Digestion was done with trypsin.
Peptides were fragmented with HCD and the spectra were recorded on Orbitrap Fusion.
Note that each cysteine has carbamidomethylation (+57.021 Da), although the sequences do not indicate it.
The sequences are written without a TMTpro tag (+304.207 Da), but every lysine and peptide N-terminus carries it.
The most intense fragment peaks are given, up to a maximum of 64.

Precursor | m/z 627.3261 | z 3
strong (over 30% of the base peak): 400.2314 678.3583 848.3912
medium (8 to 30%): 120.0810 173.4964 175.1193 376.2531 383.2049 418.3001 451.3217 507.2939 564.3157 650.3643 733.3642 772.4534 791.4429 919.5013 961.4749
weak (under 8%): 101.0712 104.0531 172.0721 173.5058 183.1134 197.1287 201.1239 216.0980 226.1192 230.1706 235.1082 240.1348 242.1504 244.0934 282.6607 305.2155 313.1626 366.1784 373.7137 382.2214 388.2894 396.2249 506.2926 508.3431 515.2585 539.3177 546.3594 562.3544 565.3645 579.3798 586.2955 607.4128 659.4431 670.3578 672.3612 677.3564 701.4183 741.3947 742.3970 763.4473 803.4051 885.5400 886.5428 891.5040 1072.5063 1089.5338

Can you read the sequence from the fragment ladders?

The precursor at m/z 627.3261, charge 3+, has a neutral mass of 1878.956 Da.

y series (read from the C-terminus; start 19.018, water plus a proton):
y1 175.1193: +156.1015 = R
y3 400.2314: +225.1121 = a mass that would fit P + Q
y4 515.2585: +115.0271 = D
y5 586.2955: +71.0370 = A
y6 733.3642: +147.0687 = F
y7 848.3912: +115.0270 = D
y8 961.4749: +113.0837 = L/I
y9 1089.5338: +128.0589 = Q
Delta mass, final y ion to intact peptide (MH+): 790.43 = a gap of unknown composition

b series, N-terminal residue first, counted from a proton (1.007):
b1 376.2531: +375.2458 = A with the terminal +304.21
b2 507.2939: +131.0408 = M
b3 564.3157: +57.0218 = G
b4 678.3583: +114.0426 = N
b5 791.4429: +113.0846 = L/I
b6 919.5013: +128.0584 = Q

Combined: AMGNLQLDFAD(225.1121 Da)R. These steps give only the mass of each gap. L is written for L/I.

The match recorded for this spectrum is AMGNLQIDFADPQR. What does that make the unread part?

225.1121: PQ, 225.111 by calculation
Calculated mass 1878.958 Da; observed 1878.956 Da.

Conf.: 0.99
Explained peaks:
y1 +R: 175.1193
y3 +PQ: 400.2314
y4 +D: 515.2585
y5 +A: 586.2955
y6 +F: 733.3642
y7 +D: 848.3912
y8 +I: 961.4749
y9 +Q: 1089.5338
b1 +A: 376.2531
b2 +M: 507.2939
b3 +G: 564.3157
b4 +N: 678.3583
b5 +L: 791.4429
b6 +Q: 919.5013
y3-H2O: 382.2214
y3-NH3: 383.2049
y9-NH3: 1072.5063
a4: 650.3643
a5: 763.4473
a6: 891.5040
internal-GN: 172.0721
internal-PQ: 226.1192
internal-LQ: 242.1504
imm(Q): 101.0712
imm(M): 104.0531
imm(F): 120.0810
tag ion: 305.2155